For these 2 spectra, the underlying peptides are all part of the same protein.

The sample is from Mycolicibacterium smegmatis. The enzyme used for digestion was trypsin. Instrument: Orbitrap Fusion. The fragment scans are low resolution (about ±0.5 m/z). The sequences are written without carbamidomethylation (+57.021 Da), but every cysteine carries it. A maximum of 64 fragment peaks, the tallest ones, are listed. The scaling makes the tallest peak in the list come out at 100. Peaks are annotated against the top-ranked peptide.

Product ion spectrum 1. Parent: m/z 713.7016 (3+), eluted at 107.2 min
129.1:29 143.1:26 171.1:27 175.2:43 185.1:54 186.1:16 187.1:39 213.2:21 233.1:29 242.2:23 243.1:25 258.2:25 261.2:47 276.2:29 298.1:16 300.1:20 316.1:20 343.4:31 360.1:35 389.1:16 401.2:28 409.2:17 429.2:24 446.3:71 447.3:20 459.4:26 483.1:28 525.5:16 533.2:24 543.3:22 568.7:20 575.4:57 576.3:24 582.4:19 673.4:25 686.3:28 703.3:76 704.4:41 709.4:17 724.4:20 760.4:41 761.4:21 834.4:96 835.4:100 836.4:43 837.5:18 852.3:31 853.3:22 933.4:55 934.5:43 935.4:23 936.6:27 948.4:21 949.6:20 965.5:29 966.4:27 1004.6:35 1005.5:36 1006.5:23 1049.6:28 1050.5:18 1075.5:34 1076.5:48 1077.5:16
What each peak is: y1+ = 175.2 | y2+ = 276.2 | y3+ = 389.1 | y4+ = 446.3 | y5+ = 575.4 | y6+ = 703.3 | y7+ = 834.4 | y8+ = 933.4 | y9+ = 1004.6 | y10+ = 1075.5 | y13++ = 709.4 | b2+ = 261.2 | b7+ = 852.3 | b8+ = 965.5 | b9++ = 533.2 | y2-H2O+ = 258.2 | y6-NH3+ = 686.3 | b2-H2O+ = 243.1 | a2+ = 233.1 | y4+ M+1 = 447.3 | y5+ M+1 = 576.3 | y6+ M+1 = 704.4
Suggested sequence: IFNQYGELVAAVMQEGLTR [99%]

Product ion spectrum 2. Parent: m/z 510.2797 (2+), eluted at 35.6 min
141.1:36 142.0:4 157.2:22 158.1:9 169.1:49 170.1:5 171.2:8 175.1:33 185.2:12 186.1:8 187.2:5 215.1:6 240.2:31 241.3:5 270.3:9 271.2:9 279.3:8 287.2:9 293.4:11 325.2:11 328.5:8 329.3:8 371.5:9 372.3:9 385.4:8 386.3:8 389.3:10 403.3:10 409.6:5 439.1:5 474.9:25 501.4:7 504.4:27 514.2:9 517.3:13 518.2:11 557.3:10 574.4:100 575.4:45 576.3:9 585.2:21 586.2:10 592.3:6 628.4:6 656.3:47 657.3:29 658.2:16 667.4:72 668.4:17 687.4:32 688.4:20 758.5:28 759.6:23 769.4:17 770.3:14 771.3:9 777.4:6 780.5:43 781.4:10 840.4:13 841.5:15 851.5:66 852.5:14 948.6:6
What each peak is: y1+ = 175.1 | y3+ = 403.3 | y4+ = 504.4 | y5+ = 667.4 | y6+ = 780.5 | y7+ = 851.5 | y8+ = 948.6 | y8++ = 474.9 | b2+ = 169.1 | b3+ = 240.2 | y1-H2O+ = 157.2 | y2-NH3+ = 287.2 | a2+ = 141.1 | precursor-H2O++ = 501.4 | y5+ M+1 = 668.4 | y6+ M+1 = 781.4 | y7+ M+1 = 852.5
Suggested sequence: APAIYTVER [99%]

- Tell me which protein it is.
  Acyl-CoA thioesterase 2 (tesB, A0QWG9).

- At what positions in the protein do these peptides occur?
  APAIYTVER (70-78), IFNQYGELVAAVMQEGLTR (253-271).

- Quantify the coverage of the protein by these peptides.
  The protein has 283 residues and they cover 28 of them (10%).